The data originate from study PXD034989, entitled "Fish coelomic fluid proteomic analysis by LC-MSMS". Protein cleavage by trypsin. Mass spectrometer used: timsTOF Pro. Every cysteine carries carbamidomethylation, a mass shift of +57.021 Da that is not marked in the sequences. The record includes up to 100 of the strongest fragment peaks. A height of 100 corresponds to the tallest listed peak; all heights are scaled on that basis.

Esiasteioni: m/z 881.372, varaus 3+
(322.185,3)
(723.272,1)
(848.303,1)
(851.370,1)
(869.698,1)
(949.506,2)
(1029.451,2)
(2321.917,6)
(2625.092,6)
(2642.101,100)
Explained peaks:
322.185  y2
851.370  y15-18^2+
949.506  y8
1029.451  y18^2+
2642.101  precursor
Peptide: CTGEHHNSCGGETEHAQTLVDFR
Probability correct: 0.60
Other candidates: something unlisted, 0.40
Neutral mass: 2641.094 Da